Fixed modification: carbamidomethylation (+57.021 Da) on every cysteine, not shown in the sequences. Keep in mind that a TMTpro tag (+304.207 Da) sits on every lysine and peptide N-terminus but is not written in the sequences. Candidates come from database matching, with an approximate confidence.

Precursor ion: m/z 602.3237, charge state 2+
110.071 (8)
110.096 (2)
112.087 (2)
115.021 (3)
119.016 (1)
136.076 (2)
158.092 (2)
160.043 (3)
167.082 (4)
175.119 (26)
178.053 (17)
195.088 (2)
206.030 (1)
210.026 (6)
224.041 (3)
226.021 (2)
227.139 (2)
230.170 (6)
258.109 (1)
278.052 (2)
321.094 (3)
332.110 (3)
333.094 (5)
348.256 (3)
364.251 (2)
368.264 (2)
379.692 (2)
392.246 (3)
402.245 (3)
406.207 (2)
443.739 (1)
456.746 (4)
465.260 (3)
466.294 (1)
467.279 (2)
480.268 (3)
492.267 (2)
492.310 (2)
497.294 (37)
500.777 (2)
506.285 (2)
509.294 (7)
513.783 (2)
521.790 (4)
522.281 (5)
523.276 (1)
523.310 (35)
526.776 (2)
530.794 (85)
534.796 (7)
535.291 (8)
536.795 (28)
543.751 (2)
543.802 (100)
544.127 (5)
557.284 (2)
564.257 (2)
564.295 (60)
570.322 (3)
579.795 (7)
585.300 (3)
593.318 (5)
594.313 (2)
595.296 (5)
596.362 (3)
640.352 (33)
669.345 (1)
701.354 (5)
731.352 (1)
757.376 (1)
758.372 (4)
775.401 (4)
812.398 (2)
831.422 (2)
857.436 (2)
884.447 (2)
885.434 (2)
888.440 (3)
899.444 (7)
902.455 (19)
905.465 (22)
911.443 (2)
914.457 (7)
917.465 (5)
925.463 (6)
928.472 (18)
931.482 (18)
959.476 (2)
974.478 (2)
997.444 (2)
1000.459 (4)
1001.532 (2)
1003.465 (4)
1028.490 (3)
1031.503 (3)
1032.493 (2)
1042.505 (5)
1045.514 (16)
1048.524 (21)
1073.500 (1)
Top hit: SGDTHNIR (prob. 0.75)
Measured neutral mass: 1202.633 Da
Ion assignments:
110.071 → immonium H
112.087 → immonium R-NH3
158.092 → y1-NH3
175.119 → y1
364.251 → a1
392.246 → b1
402.245 → y3
522.281 → y4-NH3
564.295 → b3
593.318 → precursor-H2O(2+)
640.352 → y5
812.398 → y7

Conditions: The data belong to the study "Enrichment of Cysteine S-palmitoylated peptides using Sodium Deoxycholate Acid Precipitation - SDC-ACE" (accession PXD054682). The study's record names Acyrthosiphon pisum and Mus musculus. Conditions of this sample: material: tissue membrane protein fraction (pooled TMT mix of six tissues); tmt channels: kidney, heart, brain, liver, brown adipose tissue, white adipose tissue (2 replicates each), tissue mixture; extract: SDC-ACE enriched de-palmitoylated peptides; method: TMTpro labelling, high pH RP fractionation, Orbitrap Exploris 480, HCD; fraction: high pH fraction 04. The peptides come from proteins digested with trypsin. Fragmentation method: HCD.